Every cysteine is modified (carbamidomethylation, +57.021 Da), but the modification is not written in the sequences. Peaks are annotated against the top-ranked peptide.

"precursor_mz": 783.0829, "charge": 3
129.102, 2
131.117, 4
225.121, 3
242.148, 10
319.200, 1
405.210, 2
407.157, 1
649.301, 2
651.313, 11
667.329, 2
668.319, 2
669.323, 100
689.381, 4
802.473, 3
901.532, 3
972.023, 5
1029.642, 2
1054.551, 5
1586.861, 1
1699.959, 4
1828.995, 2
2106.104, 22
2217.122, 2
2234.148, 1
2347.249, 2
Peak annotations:
ion	m/z
y1-H2O	129.102
b2-NH3	225.121
b2	242.148
y3	319.200
b3	405.210
int YNE	407.157
y7	689.381
y8	802.473
y9	901.532
y18 2+	972.023
y10	1029.642
y15	1586.861
y16	1699.959
y17	1828.995
y19	2106.104
y20-NH3	2217.122
y20	2234.148
prec	2347.249
Best match: LQYNELEEDALKVLAEAVTAK
How sure: confident
Lower-ranked matches: none
Modified residues: none; Formula: C104H171N25O36; Precursor error: -2.1 ppm; Matched intensity: 36%; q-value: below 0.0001; Precursor neutral mass: 2346.227 Da; Order taken from the database: E7-L11, A15-V18, T19-K21

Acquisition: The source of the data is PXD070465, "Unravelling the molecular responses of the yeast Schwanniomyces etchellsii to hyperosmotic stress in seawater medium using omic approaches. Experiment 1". Experimental condition: organism: Schwanniomyces etchellsii; strain: CECT 11406; material: yeast cells. Protease for the digest: trypsin. Note that the instrument was TripleTOF 6600+.